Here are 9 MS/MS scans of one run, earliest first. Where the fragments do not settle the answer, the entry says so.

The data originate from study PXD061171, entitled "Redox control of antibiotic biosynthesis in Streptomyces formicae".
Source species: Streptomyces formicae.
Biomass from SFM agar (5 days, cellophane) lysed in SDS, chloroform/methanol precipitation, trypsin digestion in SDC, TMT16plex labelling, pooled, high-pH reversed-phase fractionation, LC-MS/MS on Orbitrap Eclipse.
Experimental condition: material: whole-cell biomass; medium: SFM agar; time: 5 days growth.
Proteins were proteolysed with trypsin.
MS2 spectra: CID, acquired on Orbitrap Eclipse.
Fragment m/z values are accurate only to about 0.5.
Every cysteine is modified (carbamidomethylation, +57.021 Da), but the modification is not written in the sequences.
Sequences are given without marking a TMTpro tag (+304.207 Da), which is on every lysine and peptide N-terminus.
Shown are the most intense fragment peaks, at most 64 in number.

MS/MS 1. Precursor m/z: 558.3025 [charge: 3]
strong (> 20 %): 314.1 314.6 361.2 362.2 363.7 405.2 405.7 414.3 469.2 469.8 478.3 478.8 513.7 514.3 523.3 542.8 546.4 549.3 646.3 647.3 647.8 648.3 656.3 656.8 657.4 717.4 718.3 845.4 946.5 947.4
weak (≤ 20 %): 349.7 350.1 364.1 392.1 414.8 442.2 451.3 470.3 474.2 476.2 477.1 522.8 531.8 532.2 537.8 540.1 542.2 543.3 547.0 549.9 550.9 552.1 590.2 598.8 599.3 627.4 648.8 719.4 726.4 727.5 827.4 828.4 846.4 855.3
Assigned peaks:
mz,ion
361.2,y2
476.2,y3
646.3,y5
717.4,y6
845.4,y7
946.5,y8
474.2,y8^2
523.3,y9^2
442.2,b1
627.4,b3
314.1,b3^2
726.4,b4
363.7,b4^2
478.3,b6^2
513.7,b7^2
542.8,b8^2
598.8,b9^2
656.8,b10^2
827.4,b5 or y7-H2O
Interpretation: HANVTQAGIDWR as its M+1 isotope - 0.99
Monoisotopic mass: 1670.8813 Da
Precursor neutral mass: 1671.886 Da (M+1 peak)

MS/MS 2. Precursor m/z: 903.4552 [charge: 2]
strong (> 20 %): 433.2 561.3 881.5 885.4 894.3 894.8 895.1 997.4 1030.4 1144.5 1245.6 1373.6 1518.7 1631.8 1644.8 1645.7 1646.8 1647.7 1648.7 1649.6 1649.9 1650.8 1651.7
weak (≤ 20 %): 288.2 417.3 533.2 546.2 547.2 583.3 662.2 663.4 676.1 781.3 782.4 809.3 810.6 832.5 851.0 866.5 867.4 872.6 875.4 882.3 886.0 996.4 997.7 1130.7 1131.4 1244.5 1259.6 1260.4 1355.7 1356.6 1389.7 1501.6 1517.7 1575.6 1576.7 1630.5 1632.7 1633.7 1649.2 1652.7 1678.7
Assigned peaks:
mz,ion
288.2,y2
417.3,y3
546.2,y4
996.4,y8
1244.5,y10
433.2,b1
561.3,b2
662.2,b3
809.3,b4
866.5,b5
1130.7,b7
1259.6,b8
1517.7,b10
1355.7,y11-NH3
533.2,a2
781.3,a4
894.8,prec-NH3^2
Interpretation: QQTFGYTEEELR as its M+1 isotope - 0.50 / QQ(+0.98)TFGYTEEELR - 0.35
A deamidated peptide is hard to tell from a heavier isotope of the unmodified one.
Precursor neutral mass: 1804.896 Da (M+1 peak)

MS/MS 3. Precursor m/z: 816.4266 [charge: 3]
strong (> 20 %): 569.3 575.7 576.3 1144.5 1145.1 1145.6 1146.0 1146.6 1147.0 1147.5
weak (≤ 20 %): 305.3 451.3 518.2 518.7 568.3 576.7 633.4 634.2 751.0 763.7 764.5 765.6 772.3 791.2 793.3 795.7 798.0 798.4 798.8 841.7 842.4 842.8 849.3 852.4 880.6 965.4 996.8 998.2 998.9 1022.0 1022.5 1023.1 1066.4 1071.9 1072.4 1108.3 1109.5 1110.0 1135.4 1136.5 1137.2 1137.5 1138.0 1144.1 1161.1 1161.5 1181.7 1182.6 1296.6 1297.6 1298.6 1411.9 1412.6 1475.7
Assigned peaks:
mz,ion
451.3,y1
764.5,y4
518.7,y6^2
576.3,y7^2
633.4,y8^2
798.4,y11^2
1022.0,y15^2
852.4,b5
965.4,b6
1066.4,b7
1181.7,b8
1296.6,b9
998.9,b15^2
1297.6,b9 13C
Interpretation: VTSMELTDDDRDALEK as its M+1 isotope - 0.90
Monoisotopic mass: 2445.2554 Da
Precursor neutral mass: 2446.258 Da (M+1 peak)

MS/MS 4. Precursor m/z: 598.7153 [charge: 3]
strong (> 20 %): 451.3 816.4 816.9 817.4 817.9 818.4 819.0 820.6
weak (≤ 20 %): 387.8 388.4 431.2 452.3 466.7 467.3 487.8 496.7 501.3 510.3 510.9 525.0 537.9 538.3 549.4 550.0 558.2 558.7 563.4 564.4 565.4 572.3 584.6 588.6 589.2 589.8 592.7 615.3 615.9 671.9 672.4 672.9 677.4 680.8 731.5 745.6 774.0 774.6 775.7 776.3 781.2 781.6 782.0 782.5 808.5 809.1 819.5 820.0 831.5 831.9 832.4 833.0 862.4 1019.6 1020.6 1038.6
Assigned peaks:
mz,ion
451.3,y1
564.4,y2
677.4,y3
774.6,y4
589.8,y8^2
1019.6,b7
510.3,b7^2
615.9,b9^2
672.4,b10^2
550.0,b8-H2O^2
452.3,y1 13C
565.4,y2 13C
775.7,y4 13C
Interpretation: GRPFVASPLLK as its M+1 isotope - 0.80 / another sequence or form - 0.20
Precursor neutral mass: 1793.124 Da (M+1 peak)

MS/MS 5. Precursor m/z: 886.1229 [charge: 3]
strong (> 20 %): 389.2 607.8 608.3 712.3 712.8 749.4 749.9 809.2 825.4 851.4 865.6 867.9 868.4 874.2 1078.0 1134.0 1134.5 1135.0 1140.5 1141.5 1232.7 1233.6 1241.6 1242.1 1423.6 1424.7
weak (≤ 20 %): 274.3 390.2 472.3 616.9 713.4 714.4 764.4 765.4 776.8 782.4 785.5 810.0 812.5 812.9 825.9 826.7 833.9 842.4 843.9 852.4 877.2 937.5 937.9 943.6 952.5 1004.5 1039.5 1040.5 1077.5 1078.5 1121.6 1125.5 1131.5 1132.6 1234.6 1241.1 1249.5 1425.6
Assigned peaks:
mz,ion
274.3,y2
389.2,y3
764.4,y6
851.4,y7
952.5,y8
1039.5,y9
1140.5,y10
1423.6,y13
712.3,y13^2
714.4,b3
785.5,b4
842.4,b5
943.6,b6
1131.5,b8
1232.7,b9
809.2,b13^2
1004.5,b17^2
1077.5,b18^2
1134.5,b19^2
1241.6,b21^2
749.4,b12-H2O^2
937.5,b16-H2O^2
390.2,y3 13C
852.4,y7 13C
1040.5,y9 13C
1141.5,y10 13C
1233.6,b9 13C
Interpretation: YVFAGTSTTPSVTSTSDFIDVR as its M+1 isotope - 0.99
Monoisotopic mass: 2654.3400 Da
Precursor neutral mass: 2655.347 Da (M+1 peak)

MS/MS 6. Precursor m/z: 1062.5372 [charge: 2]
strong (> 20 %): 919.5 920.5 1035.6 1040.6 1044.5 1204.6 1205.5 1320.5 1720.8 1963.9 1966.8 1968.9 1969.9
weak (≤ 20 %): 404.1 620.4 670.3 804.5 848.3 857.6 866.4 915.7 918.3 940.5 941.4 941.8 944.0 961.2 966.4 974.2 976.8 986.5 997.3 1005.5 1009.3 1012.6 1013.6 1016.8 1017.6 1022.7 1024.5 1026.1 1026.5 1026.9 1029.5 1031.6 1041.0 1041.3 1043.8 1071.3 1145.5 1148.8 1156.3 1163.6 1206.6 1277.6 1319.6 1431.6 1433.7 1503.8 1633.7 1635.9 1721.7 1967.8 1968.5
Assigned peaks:
mz,ion
1205.5,y10
1320.5,y11
1433.7,y12
1633.7,y14
1720.8,y15
620.4,b3
804.5,b5
919.5,b6
976.8,b7
1277.6,b9
1635.9,b12
1431.6,b11-H2O
920.5,b6 13C
1206.6,y10 13C
1721.7,y15 13C
Interpretation: VSEALDGWN(+0.98)TAWGAWR - 0.65 / VSEALDGWNTAWGAWR as its M+1 isotope - 0.05 / another sequence or form - 0.30
A deamidated peptide is hard to tell from a heavier isotope of the unmodified one.
Precursor neutral mass: 2123.060 Da

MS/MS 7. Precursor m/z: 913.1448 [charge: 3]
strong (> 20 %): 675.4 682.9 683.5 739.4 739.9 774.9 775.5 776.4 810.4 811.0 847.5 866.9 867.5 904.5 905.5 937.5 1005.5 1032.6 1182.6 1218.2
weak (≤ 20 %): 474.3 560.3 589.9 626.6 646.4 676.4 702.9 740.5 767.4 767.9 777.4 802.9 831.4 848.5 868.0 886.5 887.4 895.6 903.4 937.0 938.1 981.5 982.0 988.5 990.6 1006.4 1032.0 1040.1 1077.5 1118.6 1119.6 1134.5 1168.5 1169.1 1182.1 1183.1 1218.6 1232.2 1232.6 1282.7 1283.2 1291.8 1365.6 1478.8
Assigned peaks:
mz,ion
560.3,y5
675.4,y6
776.4,y7
847.5,y8
904.5,y9
1005.5,y10
1118.6,y11
774.9,b12^2
810.4,b13^2
867.5,b14^2
981.5,b17^2
1032.0,b18^2
1182.6,b21^2
1282.7,b23^2
886.5,y9-H2O
988.5,y10-NH3
937.0,b16-H2O^2
676.4,y6 13C
777.4,y7 13C
848.5,y8 13C
905.5,y9 13C
1006.4,y10 13C
Interpretation: SVADTTNEEIIAAITGATDNAVTR - 0.90
Monoisotopic mass: 2736.4102 Da
Error: +0.9 ppm
Precursor neutral mass: 2736.413 Da

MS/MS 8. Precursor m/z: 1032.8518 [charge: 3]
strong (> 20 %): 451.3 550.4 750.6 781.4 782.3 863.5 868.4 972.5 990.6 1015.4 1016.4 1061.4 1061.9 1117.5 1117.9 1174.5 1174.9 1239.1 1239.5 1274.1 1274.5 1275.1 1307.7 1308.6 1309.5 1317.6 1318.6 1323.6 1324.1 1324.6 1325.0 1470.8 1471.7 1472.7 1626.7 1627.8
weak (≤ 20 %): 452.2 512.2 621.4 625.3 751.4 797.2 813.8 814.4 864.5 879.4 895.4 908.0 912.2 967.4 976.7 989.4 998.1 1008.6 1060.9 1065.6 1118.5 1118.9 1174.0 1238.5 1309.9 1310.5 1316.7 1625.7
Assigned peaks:
mz,ion
781.4,y7
967.4,y8
1316.7,y11
1625.7,y14
813.8,y14^2
895.4,y15^2
879.4,b5
1008.6,b6
1065.6,b7
1307.7,b9
1470.8,b10
1275.1,b19^2
990.6,b6-H2O
782.3,y7 13C
1471.7,b10 13C
Interpretation: VFAEQEGLEYPLVSDFWPHGEVSR as its M+1 isotope - 0.35 / another sequence or form - 0.65
Precursor neutral mass: 3095.534 Da (M+1 peak)

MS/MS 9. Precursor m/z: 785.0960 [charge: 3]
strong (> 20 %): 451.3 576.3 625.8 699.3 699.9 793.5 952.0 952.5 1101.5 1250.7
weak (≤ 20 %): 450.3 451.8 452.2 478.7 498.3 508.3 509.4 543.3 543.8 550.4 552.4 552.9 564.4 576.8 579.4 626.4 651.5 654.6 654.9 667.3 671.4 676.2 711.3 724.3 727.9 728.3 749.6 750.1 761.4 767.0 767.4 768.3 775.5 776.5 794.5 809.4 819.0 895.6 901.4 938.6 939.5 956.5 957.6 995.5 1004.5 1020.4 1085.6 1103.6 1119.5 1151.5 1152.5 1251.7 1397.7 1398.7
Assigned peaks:
mz,ion
451.3,y1
564.4,y2
793.5,y4
956.5,y5
478.7,y5^2
1103.6,y6
552.4,y6^2
1004.5,b6
1151.5,b7
576.3,b7^2
1250.7,b8
625.8,b8^2
1397.7,b9
699.3,b9^2
895.6,b12^2
952.0,b13^2
775.5,y4-H2O
776.5,y4-NH3
938.6,y5-H2O
1085.6,y6-H2O
671.4,b4-H2O
794.5,y4 13C
939.5,y5-H2O 13C
957.6,y5 13C
1152.5,b7 13C
1251.7,b8 13C
1398.7,b9 13C
Interpretation: VLGDEWFVFYNN(+0.98)LK - 0.65 / VLGDEWFVFYN(+0.98)NLK - 0.35
Same sequence; the site is what is uncertain.
Precursor neutral mass: 2352.266 Da